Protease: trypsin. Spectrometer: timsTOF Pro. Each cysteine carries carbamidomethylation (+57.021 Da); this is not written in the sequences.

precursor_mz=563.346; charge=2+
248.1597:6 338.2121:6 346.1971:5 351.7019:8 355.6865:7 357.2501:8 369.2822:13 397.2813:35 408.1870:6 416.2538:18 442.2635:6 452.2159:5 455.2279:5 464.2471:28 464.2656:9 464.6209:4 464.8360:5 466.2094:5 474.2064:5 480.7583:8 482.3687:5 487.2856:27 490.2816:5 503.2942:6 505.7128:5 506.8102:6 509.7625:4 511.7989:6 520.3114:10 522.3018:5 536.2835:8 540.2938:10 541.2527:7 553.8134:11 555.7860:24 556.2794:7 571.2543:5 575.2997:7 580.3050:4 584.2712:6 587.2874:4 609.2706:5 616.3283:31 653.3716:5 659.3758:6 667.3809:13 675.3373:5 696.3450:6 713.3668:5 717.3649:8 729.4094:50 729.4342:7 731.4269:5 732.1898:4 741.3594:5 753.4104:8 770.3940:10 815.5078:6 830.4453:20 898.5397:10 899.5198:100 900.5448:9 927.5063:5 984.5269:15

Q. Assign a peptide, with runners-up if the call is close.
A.
- LIGLIQ[+0.9840]APATK [almost certain]

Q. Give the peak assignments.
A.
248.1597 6 y(2)
338.2121 6 ?
346.1971 5 ?
351.7019 8 ?
355.6865 7 ?
357.2501 8 ?
369.2822 13 ?
397.2813 35 b(4)
408.1870 6 ?
416.2538 18 y(4)
442.2635 6 ?
452.2159 5 ?
455.2279 5 ?
464.2471 28 ?
464.2656 9 ?
464.6209 4 ?
464.8360 5 ?
466.2094 5 ?
474.2064 5 ?
480.7583 8 ?
482.3687 5 ?
487.2856 27 y(5)
490.2816 5 ?
503.2942 6 ?
505.7128 5 ?
506.8102 6 y(10)^2
509.7625 4 ?
511.7989 6 ?
520.3114 10 ?
522.3018 5 ?
536.2835 8 ?
540.2938 10 ?
541.2527 7 ?
553.8134 11 ?
555.7860 24 ?
556.2794 7 ?
571.2543 5 ?
575.2997 7 ?
580.3050 4 ?
584.2712 6 ?
587.2874 4 ?
609.2706 5 ?
616.3283 31 y(6)
653.3716 5 ?
659.3758 6 ?
667.3809 13 ?
675.3373 5 ?
696.3450 6 ?
713.3668 5 ?
717.3649 8 ?
729.4094 50 y(7)
729.4342 7 ?
731.4269 5 ?
732.1898 4 ?
741.3594 5 ?
753.4104 8 ?
770.3940 10 ?
815.5078 6 ?
830.4453 20 ?
898.5397 10 ?
899.5198 100 y(9)
900.5448 9 ?
927.5063 5 ?
984.5269 15 ?

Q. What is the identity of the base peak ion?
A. mz=899.5198; ion=y(9); description=the last 9 residues (GLIQAPATK), charge 1+

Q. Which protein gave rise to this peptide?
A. Large ribosomal subunit protein uL10 (rplJ, B8GZW1), residues 137 to 147.